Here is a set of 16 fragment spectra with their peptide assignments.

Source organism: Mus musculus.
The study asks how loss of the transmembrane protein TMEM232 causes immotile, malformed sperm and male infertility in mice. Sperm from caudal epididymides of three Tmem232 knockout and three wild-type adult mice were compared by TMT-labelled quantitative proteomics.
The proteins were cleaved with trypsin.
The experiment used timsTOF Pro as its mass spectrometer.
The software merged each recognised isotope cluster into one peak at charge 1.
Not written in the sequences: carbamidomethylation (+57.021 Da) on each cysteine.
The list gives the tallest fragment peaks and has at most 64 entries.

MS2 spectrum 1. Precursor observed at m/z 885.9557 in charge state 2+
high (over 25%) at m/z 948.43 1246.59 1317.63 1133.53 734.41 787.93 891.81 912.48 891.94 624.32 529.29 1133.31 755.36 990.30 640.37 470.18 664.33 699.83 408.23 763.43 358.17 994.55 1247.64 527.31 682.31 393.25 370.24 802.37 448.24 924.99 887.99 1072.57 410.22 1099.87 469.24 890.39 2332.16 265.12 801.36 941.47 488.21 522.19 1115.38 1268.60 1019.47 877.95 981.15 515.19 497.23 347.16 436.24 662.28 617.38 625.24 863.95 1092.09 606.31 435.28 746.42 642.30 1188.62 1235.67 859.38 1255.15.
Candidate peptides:
1) GPISVAINAFGMQFYR (prob. 90%)
Molecular formula: C82H123N21O21S; Share of listed intensity explained: 16%; Cleavages seen: 5 of 15; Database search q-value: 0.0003; From protein: Cathepsin F (Ctsf, Q9R013); Residues: 376-391
Matched peaks: 801.36 -> y6; 948.43 -> y7; 1019.47 -> y8; 1246.59 -> y10; 1317.63 -> y11; 734.41 -> b8-H2O

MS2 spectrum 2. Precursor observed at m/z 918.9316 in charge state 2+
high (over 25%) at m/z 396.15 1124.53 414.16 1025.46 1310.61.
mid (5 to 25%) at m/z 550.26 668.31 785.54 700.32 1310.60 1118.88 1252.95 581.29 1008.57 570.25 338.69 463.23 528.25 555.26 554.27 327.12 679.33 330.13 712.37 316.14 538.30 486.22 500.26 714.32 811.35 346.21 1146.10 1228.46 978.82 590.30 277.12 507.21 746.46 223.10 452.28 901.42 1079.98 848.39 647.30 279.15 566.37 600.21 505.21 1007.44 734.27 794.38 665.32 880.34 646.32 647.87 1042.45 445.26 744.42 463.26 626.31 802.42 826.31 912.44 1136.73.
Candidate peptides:
1) YSYLWVDDLQEFMK (prob. 90%)
Molecular formula: C87H121N17O25S; Share of listed intensity explained: 41%; Cleavages seen: 6 of 13; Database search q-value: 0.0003; From protein: Dynein axonemal heavy chain 17 (Dnah17, Q69Z23); Residues: 987-1000
Matched peaks: 554.27 -> y4; 1025.46 -> y8; 1124.53 -> y9; 1310.61 -> y10; 414.16 -> b3; 1042.45 -> b8; 647.30 -> y10-NH3++; 396.15 -> b3-H2O; 794.38 -> b6-H2O; 330.13 -> VDD internal; 486.22 -> DLQE internal

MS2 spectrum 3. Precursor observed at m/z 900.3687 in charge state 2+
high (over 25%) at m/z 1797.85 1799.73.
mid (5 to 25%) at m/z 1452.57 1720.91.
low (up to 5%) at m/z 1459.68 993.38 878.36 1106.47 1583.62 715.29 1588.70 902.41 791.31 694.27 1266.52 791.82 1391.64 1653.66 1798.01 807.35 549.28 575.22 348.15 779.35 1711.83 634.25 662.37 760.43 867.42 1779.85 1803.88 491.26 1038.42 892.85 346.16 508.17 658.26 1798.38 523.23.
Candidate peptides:
1) FAEWCLDYGEHGCR (prob. 90%)
Molecular formula: C78H106N22O24S2; Share of listed intensity explained: 36%; Cleavages seen: 8 of 13; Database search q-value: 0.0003; From protein: Glutathione S-transferase LANCL1 (Lancl1, O89112); Residues: 351-364
Matched peaks: 658.26 -> y5; 715.29 -> y6; 878.36 -> y7; 993.38 -> y8; 1106.47 -> y9; 1266.52 -> y10; 1452.57 -> y11; 791.31 -> y12++; 348.15 -> b3; 694.27 -> b5; 807.35 -> b6; 1799.73 -> prec

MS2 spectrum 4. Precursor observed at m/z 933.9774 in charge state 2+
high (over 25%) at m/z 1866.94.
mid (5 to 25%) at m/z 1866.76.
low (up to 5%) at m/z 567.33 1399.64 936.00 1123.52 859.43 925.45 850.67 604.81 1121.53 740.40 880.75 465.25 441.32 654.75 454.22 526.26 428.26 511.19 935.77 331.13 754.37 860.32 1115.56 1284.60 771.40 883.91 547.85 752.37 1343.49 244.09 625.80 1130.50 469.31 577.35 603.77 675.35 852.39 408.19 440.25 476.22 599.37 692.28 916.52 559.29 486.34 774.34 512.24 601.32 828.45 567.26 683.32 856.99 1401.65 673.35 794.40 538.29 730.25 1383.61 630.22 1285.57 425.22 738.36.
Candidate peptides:
1) KLNINYFDYLASSYR (prob. 90%)
Molecular formula: C87H127N21O25; Share of listed intensity explained: 48%; Cleavages seen: 6 of 14; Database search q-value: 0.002; From protein: Cation channel sperm-associated auxiliary subunit TMEM249 (Tmem249, A0A2R8VHF7); Residues: 123-137
Matched peaks: 425.22 -> y3; 512.24 -> y4; 859.43 -> y7; 1121.53 -> y9; 1284.60 -> y10; 469.31 -> b4; 408.19 -> y3-NH3; 441.32 -> a4; 925.45 -> prec-NH3++; 1866.94 -> prec

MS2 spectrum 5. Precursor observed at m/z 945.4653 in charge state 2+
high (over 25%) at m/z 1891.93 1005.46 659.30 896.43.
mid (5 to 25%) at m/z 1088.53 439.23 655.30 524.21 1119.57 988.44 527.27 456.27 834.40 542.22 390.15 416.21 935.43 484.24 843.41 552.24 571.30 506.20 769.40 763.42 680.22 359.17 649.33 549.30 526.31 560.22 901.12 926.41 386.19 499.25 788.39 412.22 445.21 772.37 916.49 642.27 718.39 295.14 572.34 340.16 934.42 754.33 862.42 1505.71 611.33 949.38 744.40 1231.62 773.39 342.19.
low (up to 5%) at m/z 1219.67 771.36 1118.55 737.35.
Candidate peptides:
1) VSQAASDLLAYCEAHVR (prob. 90%)
Molecular formula: C80H128N24O27S; Share of listed intensity explained: 29%; Cleavages seen: 7 of 16; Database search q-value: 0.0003; From protein: Guanine nucleotide-binding protein G(I)/G(S)/G(O) subunit gamma-4 (Gng4, P50153); Residues: 34-50
Matched peaks: 611.33 -> y5; 771.36 -> y6; 934.42 -> y7; 1005.46 -> y8; 1118.55 -> y9; 1231.62 -> y10; 788.39 -> y14++; 659.30 -> b7; 772.37 -> b8; 1119.57 -> b11; 754.33 -> y6-NH3; 988.44 -> y8-NH3; 843.41 -> y15-H2O++; 439.23 -> b5-H2O; 642.27 -> b7-NH3

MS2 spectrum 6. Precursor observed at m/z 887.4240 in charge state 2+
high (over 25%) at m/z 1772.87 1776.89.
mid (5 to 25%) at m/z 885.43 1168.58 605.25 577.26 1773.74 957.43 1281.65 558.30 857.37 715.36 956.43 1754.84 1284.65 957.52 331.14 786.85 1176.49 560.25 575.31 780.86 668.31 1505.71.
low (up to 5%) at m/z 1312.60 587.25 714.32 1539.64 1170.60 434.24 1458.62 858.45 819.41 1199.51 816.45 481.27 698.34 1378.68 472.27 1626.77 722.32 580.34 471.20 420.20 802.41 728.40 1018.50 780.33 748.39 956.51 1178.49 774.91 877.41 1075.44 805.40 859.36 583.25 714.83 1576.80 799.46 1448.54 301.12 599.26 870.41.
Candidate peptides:
1) FSNILDQVCVQCYK (prob. 90%)
Molecular formula: C77H120N20O24S2; Share of listed intensity explained: 11%; Cleavages seen: 5 of 13; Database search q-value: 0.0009; From protein: Terminal uridylyltransferase 7 (Tut7, Q5BLK4); Residues: 993-1006
Matched peaks: 857.37 -> y6; 956.43 -> y7; 1199.51 -> y9; 1312.60 -> y10; 1626.77 -> y13; 575.31 -> b5; 331.14 -> b3-H2O; 558.30 -> b5-NH3

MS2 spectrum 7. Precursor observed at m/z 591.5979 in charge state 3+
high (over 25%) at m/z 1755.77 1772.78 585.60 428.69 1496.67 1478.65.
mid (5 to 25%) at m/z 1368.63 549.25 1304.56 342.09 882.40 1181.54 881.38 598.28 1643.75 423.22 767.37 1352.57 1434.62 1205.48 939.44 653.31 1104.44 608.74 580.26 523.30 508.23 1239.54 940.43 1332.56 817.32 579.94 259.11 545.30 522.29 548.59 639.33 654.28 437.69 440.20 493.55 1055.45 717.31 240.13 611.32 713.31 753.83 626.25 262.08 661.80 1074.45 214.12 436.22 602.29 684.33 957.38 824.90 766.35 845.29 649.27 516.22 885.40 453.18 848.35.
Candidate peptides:
1) EFEKDKDDDEVFEK (prob. 99%)
Molecular formula: C77H113N17O31; Share of listed intensity explained: 35%; Cleavages seen: 9 of 13; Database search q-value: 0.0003; From protein: Eukaryotic translation initiation factor 4 gamma 1 (Eif4g1, Q6NZJ6); Residues: 854-867
Matched peaks: 423.22 -> y3; 522.29 -> y4; 766.35 -> y6; 881.38 -> y7; 1239.54 -> y10; 684.33 -> y11++; 1496.67 -> y12; 1643.75 -> y13; 548.59 -> y13+++; 649.27 -> b5; 626.25 -> b10++; 1478.65 -> y12-H2O; 259.11 -> b2-H2O; 437.69 -> b7-H2O++; 1104.44 -> b9-H2O; 1332.56 -> b11-H2O; 585.60 -> prec-H2O+++; 1772.78 -> prec

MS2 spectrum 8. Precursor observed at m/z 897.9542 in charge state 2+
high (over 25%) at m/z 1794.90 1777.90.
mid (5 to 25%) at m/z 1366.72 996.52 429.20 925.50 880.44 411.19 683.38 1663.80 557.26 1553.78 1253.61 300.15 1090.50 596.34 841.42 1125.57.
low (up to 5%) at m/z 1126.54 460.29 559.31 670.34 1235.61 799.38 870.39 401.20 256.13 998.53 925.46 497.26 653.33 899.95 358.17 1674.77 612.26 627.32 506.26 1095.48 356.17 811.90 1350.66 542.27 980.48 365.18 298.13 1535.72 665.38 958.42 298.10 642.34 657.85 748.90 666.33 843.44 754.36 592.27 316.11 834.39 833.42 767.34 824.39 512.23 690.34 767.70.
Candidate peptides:
1) LEGELQEANQSHQALK (prob. 99%)
Molecular formula: C75H123N23O28; Share of listed intensity explained: 60%; Cleavages seen: 10 of 15; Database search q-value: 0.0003; From protein: V-type proton ATPase 116 kDa subunit a 4 (Atp6v0a4, Q920R6); Residues: 103-118
Matched peaks: 596.34 -> y5; 683.38 -> y6; 925.50 -> y8; 996.52 -> y9; 1125.57 -> y10; 1253.61 -> y11; 627.32 -> y11++; 1366.72 -> y12; 841.42 -> y15++; 300.15 -> b3; 429.20 -> b4; 542.27 -> b5; 670.34 -> b6; 799.38 -> b7; 1535.72 -> b14; 665.38 -> y6-H2O; 1235.61 -> y11-H2O; 1663.80 -> y15-H2O; 411.19 -> b4-H2O; 653.33 -> b6-NH3; 1095.48 -> b10-NH3; 1794.90 -> prec; 298.10 -> EGE-H2O internal; 316.11 -> EGE internal

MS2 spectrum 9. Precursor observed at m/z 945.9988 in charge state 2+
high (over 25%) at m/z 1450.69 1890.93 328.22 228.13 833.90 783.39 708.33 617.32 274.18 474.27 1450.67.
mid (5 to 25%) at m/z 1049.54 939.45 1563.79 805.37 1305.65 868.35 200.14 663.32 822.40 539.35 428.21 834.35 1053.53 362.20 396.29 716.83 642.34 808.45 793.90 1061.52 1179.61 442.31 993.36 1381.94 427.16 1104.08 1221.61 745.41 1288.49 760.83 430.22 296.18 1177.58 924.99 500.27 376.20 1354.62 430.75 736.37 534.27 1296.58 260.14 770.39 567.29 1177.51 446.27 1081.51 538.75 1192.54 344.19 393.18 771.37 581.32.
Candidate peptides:
1) TLLLPGSQTTFDLDDVR (prob. 90%)
Molecular formula: C83H135N21O29; Share of listed intensity explained: 23%; Cleavages seen: 6 of 16; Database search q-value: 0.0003; From protein: Collagen alpha-1(VII) chain (Col7a1, Q63870); Residues: 551-567
Matched peaks: 274.18 -> y2; 617.32 -> y5; 1081.51 -> y9; 1296.58 -> y11; 1450.69 -> y13; 1563.79 -> y14; 328.22 -> b3; 1192.54 -> y10-NH3; 716.83 -> y13-H2O++

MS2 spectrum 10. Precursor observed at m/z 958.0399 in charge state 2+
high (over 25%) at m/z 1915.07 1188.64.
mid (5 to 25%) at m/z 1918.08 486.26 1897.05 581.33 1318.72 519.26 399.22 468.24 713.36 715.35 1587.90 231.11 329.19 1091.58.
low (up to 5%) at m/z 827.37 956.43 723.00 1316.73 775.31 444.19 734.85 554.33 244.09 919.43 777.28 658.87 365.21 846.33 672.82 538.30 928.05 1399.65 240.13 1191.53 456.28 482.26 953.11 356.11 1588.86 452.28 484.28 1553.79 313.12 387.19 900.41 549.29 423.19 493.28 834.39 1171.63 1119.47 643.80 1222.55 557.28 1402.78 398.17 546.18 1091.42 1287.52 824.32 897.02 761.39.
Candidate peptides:
1) DLVASLKPGTQVMVLSTR (prob. 90%)
Molecular formula: C83H147N23O26S; Share of listed intensity explained: 48%; Cleavages seen: 6 of 17; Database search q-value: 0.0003; From protein: Sec1 family domain-containing protein 2 (Scfd2, Q8BTY8); Residues: 644-661
Matched peaks: 1091.58 -> y10; 1188.64 -> y11; 1316.73 -> y12; 658.87 -> y12++; 1587.90 -> y15; 399.22 -> b4; 486.26 -> b5; 1171.63 -> y11-NH3; 468.24 -> b5-H2O; 581.33 -> b6-H2O; 1915.07 -> prec

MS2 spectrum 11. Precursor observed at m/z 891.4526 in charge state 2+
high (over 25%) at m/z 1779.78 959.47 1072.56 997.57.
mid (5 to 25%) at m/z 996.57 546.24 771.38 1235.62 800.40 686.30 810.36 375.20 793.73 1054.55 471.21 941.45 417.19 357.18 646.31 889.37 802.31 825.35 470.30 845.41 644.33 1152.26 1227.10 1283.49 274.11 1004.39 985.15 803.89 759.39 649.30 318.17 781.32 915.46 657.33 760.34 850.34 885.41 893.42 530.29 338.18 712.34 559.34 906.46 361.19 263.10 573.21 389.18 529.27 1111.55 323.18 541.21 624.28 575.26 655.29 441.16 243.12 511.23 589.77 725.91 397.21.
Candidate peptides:
1) FQGTLYLSEVETPAAR (prob. 90%)
Molecular formula: C80H124N20O26; Share of listed intensity explained: 18%; Cleavages seen: 4 of 15; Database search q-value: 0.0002; From protein: Decapping and exoribonuclease protein (Dxo, O70348); Residues: 156-171
Matched peaks: 644.33 -> y6; 959.47 -> y9; 1072.56 -> y10; 1235.62 -> y11; 397.21 -> y4-NH3; 1054.55 -> y10-H2O; 529.27 -> b5-H2O; 893.42 -> b8-NH3

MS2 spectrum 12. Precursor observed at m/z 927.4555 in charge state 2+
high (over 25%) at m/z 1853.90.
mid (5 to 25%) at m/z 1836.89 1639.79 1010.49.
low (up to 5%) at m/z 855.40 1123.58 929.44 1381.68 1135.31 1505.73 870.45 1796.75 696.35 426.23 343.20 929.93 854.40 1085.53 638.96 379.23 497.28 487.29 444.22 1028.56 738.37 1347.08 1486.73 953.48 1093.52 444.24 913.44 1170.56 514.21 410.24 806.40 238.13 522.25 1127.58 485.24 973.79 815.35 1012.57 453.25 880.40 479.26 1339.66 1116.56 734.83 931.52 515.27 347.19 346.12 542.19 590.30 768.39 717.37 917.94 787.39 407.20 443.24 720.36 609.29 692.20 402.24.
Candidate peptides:
1) TIQTAESLGVTYEQWK (prob. 90%)
Molecular formula: C83H128N20O28; Share of listed intensity explained: 15%; Cleavages seen: 9 of 15; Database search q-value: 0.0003
Matched peaks: 590.30 -> y4; 854.40 -> y6; 953.48 -> y7; 1010.49 -> y8; 1123.58 -> y9; 1339.66 -> y11; 1639.79 -> y14; 343.20 -> b3; 444.24 -> b4; 444.22 -> y3-NH3; 426.23 -> b4-H2O; 497.28 -> b5-H2O

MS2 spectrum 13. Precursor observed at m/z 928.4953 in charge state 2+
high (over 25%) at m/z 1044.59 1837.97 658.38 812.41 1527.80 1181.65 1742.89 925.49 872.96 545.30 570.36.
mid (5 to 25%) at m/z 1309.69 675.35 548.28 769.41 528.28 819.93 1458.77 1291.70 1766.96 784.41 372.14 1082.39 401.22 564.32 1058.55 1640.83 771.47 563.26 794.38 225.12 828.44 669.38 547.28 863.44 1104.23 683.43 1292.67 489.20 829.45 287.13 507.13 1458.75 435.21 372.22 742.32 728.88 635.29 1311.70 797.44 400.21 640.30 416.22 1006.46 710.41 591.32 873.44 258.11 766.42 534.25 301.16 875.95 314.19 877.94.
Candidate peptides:
1) ISQAFQHLCLLQEIR (prob. 99%)
Molecular formula: C82H134N24O23S; Share of listed intensity explained: 56%; Cleavages seen: 11 of 14; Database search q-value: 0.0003; From protein: Tektin-2 (Tekt2, Q922G7); Residues: 155-169
Matched peaks: 545.30 -> y4; 658.38 -> y5; 771.47 -> y6; 1044.59 -> y8; 1181.65 -> y9; 591.32 -> y9++; 1309.69 -> y10; 728.88 -> y11++; 1527.80 -> y12; 828.44 -> y13++; 1742.89 -> y14; 400.21 -> b4; 547.28 -> b5; 675.35 -> b6; 812.41 -> b7; 925.49 -> b8; 1311.70 -> b11; 528.28 -> y4-NH3; 1291.70 -> y10-H2O; 1292.67 -> y10-NH3; 819.93 -> y13-NH3++; 863.44 -> y14-NH3++; 534.25 -> b9-H2O++; 784.41 -> a7

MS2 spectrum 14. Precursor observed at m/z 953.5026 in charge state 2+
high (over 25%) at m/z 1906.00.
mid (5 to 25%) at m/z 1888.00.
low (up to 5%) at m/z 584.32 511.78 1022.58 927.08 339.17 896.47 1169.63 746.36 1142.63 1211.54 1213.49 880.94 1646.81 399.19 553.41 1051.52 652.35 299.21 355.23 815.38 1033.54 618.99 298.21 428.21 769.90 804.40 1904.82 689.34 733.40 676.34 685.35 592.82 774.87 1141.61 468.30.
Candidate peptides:
1) ELNARPLEVFMCSVLK (prob. 90%)
Molecular formula: C84H140N22O24S2; Share of listed intensity explained: 74%; Cleavages seen: 5 of 15; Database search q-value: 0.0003; From protein: Small COPII coat GTPase SAR1B (Sar1b, Q9CQC9); Residues: 167-182
Matched peaks: 428.21 -> b4; 584.32 -> b5; 1022.58 -> b9; 511.78 -> b9++; 1169.63 -> b10; 1646.81 -> b14; 339.17 -> b3-H2O; 815.38 -> b14-NH3++; 1906.00 -> prec

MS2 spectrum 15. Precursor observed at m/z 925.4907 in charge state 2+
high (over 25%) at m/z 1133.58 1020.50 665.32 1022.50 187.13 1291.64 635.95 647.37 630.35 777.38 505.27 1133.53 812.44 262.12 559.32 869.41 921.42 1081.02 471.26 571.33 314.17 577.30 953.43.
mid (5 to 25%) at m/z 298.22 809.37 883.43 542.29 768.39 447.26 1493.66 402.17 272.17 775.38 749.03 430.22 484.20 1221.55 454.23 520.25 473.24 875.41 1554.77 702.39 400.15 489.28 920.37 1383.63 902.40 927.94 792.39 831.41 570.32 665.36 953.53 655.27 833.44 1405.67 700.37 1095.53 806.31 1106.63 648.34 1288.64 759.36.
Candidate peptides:
1) LALFNSAILMQESGEVK (prob. 90%)
Molecular formula: C82H136N20O26S; Share of listed intensity explained: 20%; Cleavages seen: 5 of 16; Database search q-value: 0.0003; From protein: Protein O-mannosyl-transferase TMTC3 (Tmtc3, Q8BRH0); Residues: 637-653
Matched peaks: 1020.50 -> y9; 1133.58 -> y10; 1291.64 -> y12; 833.44 -> y15++; 298.22 -> b3; 559.32 -> b5; 759.36 -> y7-NH3; 542.29 -> b5-NH3; 700.37 -> b7-NH3

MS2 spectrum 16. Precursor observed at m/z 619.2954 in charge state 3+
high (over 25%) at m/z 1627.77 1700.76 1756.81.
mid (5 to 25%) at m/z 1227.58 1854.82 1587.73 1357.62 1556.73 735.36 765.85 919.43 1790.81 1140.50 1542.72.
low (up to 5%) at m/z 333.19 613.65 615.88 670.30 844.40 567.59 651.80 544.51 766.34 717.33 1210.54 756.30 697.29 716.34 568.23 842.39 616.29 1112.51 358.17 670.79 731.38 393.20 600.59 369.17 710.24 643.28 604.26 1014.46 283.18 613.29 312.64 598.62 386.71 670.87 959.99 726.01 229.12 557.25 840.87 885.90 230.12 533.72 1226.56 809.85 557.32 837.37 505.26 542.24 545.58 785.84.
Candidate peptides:
1) VEASIEPERNPEGDWK (prob. 90%)
Molecular formula: C80H122N22O29; Share of listed intensity explained: 44%; Cleavages seen: 6 of 15; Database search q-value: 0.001; From protein: Dickkopf-like protein 1 (Dkkl1, Q9QZL9); Residues: 113-128
Matched peaks: 333.19 -> y2; 1227.58 -> y10; 735.36 -> y12++; 1556.73 -> y13; 1627.77 -> y14; 1756.81 -> y15; 229.12 -> b2; 1112.51 -> y9-H2O; 557.25 -> y9-NH3++; 1210.54 -> y10-NH3; 670.30 -> y11-NH3++; 369.17 -> b4-H2O; 613.29 -> prec-H2O+++